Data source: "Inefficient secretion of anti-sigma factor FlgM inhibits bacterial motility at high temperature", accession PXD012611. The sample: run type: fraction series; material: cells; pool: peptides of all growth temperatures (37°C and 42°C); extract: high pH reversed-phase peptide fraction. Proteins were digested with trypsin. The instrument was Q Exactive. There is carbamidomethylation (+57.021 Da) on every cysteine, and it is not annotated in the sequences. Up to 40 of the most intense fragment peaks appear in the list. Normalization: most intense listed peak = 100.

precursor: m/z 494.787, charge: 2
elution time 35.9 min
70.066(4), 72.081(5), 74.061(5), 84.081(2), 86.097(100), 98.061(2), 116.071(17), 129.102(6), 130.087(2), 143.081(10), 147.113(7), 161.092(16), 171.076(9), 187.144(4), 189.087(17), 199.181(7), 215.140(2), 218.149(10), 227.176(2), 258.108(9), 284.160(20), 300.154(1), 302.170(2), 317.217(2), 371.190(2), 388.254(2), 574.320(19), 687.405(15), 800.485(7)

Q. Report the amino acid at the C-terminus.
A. Lysine [K].

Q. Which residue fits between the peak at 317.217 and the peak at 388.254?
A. It works out to 71.037, which fits alanine (A) (residue mass 71.037).

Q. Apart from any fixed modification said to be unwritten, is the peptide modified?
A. No modifications to list.

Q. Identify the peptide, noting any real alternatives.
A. {"STLLGEAVAK": "99%"}

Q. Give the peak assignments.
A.
72.081,imm(V)
74.061,imm(T)
84.081,imm(K-NH3)
86.097,imm(L/I)
129.102,y1-H2O
130.087,y1-NH3
147.113,y1
161.092,a2
171.076,b2-H2O
187.144,internal TL-CO
189.087,b2
199.181,internal LL-CO
215.140,internal TL
218.149,y2
227.176,internal LL
258.108,internal GEA
284.160,b3-H2O
300.154,internal LGE
302.170,b3
317.217,y3
371.190,internal LGEA
388.254,y4
574.320,y6
687.405,y7
800.485,y8

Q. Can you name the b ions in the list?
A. b2 and b3.